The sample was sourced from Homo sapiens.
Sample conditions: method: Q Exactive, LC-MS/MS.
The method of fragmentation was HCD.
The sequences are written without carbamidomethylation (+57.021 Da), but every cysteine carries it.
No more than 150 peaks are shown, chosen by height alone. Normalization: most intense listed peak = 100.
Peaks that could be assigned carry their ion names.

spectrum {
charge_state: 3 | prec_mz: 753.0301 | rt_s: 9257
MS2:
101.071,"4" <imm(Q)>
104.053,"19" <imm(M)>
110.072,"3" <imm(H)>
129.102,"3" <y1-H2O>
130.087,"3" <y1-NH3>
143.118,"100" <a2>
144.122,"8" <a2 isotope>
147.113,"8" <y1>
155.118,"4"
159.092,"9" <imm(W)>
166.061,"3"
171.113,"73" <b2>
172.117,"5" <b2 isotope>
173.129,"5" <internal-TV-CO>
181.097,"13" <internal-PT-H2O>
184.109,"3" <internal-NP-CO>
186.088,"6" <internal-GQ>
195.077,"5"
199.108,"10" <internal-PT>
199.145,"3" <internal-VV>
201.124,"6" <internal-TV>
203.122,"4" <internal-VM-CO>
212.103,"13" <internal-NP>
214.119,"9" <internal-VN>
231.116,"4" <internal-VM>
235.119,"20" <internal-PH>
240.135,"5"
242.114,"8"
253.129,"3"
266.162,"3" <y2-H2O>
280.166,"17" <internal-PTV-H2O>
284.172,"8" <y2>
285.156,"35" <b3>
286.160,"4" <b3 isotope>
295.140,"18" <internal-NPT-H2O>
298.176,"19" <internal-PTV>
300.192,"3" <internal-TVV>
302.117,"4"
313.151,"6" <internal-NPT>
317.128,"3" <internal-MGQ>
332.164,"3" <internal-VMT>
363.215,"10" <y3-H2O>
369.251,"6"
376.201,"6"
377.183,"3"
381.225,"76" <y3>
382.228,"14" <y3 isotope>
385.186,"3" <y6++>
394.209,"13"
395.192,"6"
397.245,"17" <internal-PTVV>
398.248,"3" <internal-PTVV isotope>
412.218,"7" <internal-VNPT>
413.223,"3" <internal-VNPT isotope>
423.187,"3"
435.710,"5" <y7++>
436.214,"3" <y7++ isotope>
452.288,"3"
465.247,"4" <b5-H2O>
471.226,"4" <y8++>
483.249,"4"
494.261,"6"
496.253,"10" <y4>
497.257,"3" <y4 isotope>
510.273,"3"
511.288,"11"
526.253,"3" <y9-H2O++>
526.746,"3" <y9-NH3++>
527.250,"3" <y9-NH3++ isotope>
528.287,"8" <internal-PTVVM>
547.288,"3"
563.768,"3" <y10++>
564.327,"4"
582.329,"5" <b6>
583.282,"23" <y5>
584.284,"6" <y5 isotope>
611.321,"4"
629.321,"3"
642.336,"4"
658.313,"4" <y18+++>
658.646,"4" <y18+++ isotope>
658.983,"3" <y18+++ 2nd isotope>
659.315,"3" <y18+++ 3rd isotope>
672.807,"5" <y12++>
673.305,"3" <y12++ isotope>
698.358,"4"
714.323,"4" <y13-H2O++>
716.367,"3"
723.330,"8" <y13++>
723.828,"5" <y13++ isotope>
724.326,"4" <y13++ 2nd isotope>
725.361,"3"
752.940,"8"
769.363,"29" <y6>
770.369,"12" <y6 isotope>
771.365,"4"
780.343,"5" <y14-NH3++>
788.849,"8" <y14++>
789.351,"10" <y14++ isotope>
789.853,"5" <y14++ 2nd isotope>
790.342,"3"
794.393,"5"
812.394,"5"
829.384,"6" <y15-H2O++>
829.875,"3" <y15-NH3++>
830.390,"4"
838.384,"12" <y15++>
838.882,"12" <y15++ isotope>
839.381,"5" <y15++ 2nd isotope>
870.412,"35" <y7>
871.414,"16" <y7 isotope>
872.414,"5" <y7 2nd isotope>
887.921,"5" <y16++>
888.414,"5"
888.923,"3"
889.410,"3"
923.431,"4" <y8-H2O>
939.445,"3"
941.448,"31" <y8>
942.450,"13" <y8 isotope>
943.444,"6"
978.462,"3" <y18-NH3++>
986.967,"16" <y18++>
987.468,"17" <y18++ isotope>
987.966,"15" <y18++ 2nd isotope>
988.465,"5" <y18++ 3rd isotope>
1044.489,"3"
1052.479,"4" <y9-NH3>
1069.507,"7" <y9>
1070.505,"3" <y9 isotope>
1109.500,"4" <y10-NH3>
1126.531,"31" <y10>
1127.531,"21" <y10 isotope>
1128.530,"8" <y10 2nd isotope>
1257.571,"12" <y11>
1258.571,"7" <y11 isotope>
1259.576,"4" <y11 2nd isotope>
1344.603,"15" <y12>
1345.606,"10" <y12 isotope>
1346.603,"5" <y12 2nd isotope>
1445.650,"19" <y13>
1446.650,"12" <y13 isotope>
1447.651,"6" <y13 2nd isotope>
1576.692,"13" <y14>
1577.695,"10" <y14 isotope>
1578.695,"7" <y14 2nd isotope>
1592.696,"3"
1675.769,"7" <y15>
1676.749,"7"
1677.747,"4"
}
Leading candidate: AVNPTVVMTSMGQATWSDPHK (confidence 0.99)
Modifications: none; Monoisotopic mass: 2256.0667 Da; Error: +0.8 ppm; Order taken from the database: A1-V2, P4-T5